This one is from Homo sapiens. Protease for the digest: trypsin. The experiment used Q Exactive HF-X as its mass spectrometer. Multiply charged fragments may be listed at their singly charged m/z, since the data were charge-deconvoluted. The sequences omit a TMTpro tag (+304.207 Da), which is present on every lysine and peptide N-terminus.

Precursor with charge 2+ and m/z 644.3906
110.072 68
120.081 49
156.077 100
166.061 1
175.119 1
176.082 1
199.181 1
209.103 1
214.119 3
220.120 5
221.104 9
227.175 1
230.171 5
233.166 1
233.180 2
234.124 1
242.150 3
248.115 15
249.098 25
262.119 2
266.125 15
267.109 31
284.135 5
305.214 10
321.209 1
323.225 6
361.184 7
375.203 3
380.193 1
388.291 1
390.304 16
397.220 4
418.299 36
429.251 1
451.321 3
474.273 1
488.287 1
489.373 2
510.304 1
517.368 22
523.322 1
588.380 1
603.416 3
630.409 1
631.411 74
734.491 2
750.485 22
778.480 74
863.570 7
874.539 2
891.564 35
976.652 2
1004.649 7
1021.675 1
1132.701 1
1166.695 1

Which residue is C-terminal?
H = histidine.

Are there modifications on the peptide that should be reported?
Negative.

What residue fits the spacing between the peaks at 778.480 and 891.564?
The observed gap, 113.084, agrees with the residue mass of leucine or isoleucine (L/I), 113.084.

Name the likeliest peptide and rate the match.
IVNFLLQH (confidence 0.99)

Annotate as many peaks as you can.
156.077 y1, 778.480 b4, 631.411 b3, 110.072 H immonium, 120.081 F immonium, 418.299 b1, 891.564 b5, 267.109 y2-17, 517.368 b2, 750.485 a4, 390.304 a1, 266.125 y2-18, 305.214 cleaved tag, 1004.649 b6, 863.570 a5, 284.135 y2, 397.220 y3, 375.203 internal NFL, 214.119 internal VN, 603.416 a3, 242.150 internal LQ, 874.539 b5-17, 262.119 internal NF, 489.373 a2, 976.652 a6, 474.273 internal VNFL, 488.287 internal NFLL, 234.124 internal NF-28, 510.304 y4, 199.181 internal LL-28, 227.175 internal LL, 1132.701 b7, 380.193 y3-17

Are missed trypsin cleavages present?
It has none.

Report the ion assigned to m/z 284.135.
The peak at m/z 284.135 is assigned to y2, which represents the last 2 residues (QH), charge 1+.